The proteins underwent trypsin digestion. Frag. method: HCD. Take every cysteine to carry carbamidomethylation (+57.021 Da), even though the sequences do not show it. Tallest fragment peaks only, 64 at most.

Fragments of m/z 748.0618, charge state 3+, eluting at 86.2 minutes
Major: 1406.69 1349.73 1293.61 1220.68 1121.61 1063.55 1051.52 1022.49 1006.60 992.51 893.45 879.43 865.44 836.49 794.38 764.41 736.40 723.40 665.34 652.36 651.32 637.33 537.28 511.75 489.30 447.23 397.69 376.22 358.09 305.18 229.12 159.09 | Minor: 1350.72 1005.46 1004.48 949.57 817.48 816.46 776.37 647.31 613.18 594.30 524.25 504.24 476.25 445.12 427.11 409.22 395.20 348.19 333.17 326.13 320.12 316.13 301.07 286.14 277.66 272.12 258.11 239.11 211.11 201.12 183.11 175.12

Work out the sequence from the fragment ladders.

The precursor, m/z 748.0618 with charge state 3+, has neutral mass 2241.164 Da.

For the y series, read from the C-terminus and start from water plus a proton (19.018):
y? 305.18: +286.16 = a stretch that the mass alone does not identify
y? 376.22: +71.04 = A
y? 489.30: +113.08 = L/I
y? 652.36: +163.06 = Y
y? 723.40: +71.04 = A
y? 836.49: +113.09 = L/I
y? 949.57: +113.08 = L/I
y? 1006.60: +57.03 = G
y? 1121.61: +115.01 = D
y? 1220.68: +99.07 = V
y? 1349.73: +129.05 = E
From the last y ion up to MH+: 892.44 = a stretch that the mass alone does not identify

Stepping through the b ions from the N-terminus, beginning from a proton (1.007):
b2 239.11: +238.10 = a gap consistent with H + T
b4 409.22: +170.11 = a gap consistent with A + V, or G + L/I
b5 537.28: +128.06 = Q
b6 665.34: +128.06 = Q
b7 794.38: +129.04 = E
b8 893.45: +99.07 = V
b9 1022.49: +129.04 = E
b? 1293.61: +271.12 = a gap consistent with D + R
b? 1406.69: +113.08 = L/I

These steps get as far as (238.10 Da)(170.11 Da)QQEVEVDGLLAYLA(286.16 Da), leaving the gaps open. Read L as L or I.

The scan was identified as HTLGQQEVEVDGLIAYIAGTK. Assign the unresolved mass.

238.10 = HT (calculated 238.107)
170.11 = LG (calculated 170.106)
286.16 = GTK (calculated 286.164)
Total: 2241.164 Da calculated, 2241.164 Da from the precursor.

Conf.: confident
Fragment ions: 201.12: internal-EV-CO, 211.11: internal-EV-H2O, 229.12: internal-EV, 239.11: b2, 258.11: internal-QE, 272.12: internal-VDG, 286.14: internal-DGL, 305.18: y3, 333.17: b6^2+, 348.19: internal-IAY, 376.22: y4, 397.69: b7^2+, 409.22: b4, 447.23: b8^2+, 489.30: y5, 511.75: b9^2+, 537.28: b5, 647.31: b12^2+, 652.36: y6, 665.34: b6, 723.40: y7, 776.37: b7-H2O, 794.38: b7, 836.49: y8, 893.45: b8, 949.57: y9, 1004.48: b9-H2O, 1005.46: b9-NH3, 1006.60: y10, 1022.49: b9, 1121.61: y11, 1220.68: y12, 1293.61: b12, 1349.73: y13, 1406.69: b13
Probable co-eluting peptide: GDFLALDLGGTNFR (2+), giving 175.12: y1, 320.12: b3, 504.24: b5, 594.30: y5, 651.32: y6, 764.41: y7, 879.43: y8, 992.51: y9, 1063.55: y10